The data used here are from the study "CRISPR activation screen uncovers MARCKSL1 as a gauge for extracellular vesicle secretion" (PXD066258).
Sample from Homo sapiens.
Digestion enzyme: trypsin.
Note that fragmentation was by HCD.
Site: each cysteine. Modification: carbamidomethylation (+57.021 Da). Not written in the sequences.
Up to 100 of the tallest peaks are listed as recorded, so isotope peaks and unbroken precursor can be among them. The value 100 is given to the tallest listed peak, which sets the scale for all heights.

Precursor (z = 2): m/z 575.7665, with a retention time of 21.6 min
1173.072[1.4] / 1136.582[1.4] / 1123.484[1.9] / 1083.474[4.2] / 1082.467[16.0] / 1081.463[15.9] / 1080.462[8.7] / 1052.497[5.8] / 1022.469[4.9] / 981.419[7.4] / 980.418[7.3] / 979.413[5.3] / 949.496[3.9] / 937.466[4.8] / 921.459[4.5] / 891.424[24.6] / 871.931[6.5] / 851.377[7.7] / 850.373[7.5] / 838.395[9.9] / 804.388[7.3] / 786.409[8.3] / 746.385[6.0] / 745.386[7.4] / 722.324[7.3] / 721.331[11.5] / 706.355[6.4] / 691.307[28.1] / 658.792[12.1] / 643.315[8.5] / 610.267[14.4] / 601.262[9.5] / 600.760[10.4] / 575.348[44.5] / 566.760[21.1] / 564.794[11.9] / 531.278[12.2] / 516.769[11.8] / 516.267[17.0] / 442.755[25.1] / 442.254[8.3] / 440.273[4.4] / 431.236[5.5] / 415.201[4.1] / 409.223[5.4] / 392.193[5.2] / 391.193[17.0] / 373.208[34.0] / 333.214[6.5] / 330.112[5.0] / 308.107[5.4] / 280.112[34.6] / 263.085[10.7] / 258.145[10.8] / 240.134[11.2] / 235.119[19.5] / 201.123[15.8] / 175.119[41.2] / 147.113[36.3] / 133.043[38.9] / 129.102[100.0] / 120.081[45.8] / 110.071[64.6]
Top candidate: QMSLCGTPEK
How sure: 99%
Other possibilities: none
PTMs: only the fixed ones; Formula: C46H79N13O17S2; Error: +2.3 ppm; Intensity explained: 34%; Protein match: Ubiquitin carboxyl-terminal hydrolase 24 (USP24, Q9UPU5); Observed mass: 1149.518 Da; Order not shown by the fragments: G6-T7, P8-E9
Peaks accounted for: 129.102 (y1-H2O), 133.043 (Imm-C(cam)), 147.113 (y1), 258.145 (y2-H2O), 330.112 (b3-NH3), 373.208 (y3), 531.278 (y5), 566.760 (prec-H2O 2+), 691.307 (y6), 804.388 (y7), 891.424 (y8), 1022.469 (y9)